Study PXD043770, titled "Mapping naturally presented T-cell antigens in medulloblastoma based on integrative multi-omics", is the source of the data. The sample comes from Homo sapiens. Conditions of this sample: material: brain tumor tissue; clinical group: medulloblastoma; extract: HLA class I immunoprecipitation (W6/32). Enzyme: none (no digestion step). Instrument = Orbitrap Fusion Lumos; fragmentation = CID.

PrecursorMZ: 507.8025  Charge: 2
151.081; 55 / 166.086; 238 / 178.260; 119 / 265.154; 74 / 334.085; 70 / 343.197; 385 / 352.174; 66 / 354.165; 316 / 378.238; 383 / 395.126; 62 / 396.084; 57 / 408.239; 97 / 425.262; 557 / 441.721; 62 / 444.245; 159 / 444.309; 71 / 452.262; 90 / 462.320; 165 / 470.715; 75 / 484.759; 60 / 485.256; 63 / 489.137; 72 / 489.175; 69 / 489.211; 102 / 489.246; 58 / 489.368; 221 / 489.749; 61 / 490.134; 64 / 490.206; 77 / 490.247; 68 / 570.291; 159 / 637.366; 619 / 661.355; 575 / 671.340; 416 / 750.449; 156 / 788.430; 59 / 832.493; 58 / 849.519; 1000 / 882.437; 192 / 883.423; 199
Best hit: ILPNAQLVF
Confidence: 99%
Monoisotopic mass: 1013.5910 Da
Precursor mass error: -0.5 ppm
Share of listed intensity explained: 35%
Backbone bonds with an ion: 4 of 8
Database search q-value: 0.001
Source protein: F-BAR domain only protein 2 (FCHO2, Q0JRZ9)
Location: 607-615
Neutral mass: 1013.590 Da
Residues whose order the peaks leave open: P3-Q6
Matched peaks: b8 = 849.519, b6 = 637.366, y3 = 378.238, y1 = 166.086, b7 = 750.449, y2 = 265.154, y7 = 788.430, b8-NH3 = 832.493